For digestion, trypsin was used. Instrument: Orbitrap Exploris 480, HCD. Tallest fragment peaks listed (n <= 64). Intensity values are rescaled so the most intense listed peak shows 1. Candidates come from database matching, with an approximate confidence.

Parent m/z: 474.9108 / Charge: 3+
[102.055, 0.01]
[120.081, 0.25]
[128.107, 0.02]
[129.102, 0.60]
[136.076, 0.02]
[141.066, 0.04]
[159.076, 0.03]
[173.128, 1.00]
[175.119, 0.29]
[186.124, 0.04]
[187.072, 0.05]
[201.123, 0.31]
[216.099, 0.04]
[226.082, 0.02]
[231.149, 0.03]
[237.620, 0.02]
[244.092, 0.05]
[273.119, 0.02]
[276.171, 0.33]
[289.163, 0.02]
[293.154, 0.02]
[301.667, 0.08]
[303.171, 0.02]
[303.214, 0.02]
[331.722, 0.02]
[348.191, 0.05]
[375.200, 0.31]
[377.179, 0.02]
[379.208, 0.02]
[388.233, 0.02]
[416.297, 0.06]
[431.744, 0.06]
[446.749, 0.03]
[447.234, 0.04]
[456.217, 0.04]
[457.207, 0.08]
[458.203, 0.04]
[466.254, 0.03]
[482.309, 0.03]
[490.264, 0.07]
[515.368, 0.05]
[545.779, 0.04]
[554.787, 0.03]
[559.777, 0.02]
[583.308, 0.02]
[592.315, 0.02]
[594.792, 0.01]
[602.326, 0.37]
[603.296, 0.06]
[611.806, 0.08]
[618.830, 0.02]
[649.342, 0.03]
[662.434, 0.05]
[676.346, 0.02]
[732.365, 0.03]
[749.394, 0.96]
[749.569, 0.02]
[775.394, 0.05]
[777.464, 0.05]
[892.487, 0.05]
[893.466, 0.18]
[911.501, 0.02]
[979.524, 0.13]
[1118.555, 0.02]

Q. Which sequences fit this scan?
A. SLNESDDFVLKR
ID confidence: 99%
Competing matches: none close

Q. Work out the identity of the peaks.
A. immonium E at 102.055 | immonium F at 120.081 | a2 at 173.128 | y1 at 175.119 | b2 at 201.123 | y2 at 303.214 | y5 2+ at 331.722 | y3 at 416.297 | y7 2+ at 446.749 | y8 2+ at 490.264 | y4 at 515.368 | y9-H2O 2+ at 545.779 | y9 2+ at 554.787 | y10-NH3 2+ at 603.296 | y10 2+ at 611.806 | y5 at 662.434 | y6 at 777.464 | y7 at 892.487 | y8 at 979.524

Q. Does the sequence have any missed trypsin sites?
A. 1 left uncut: after K11.

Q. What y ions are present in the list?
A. y1, y2, y3, y4, y5, y6, y7, y8, y9 and y10.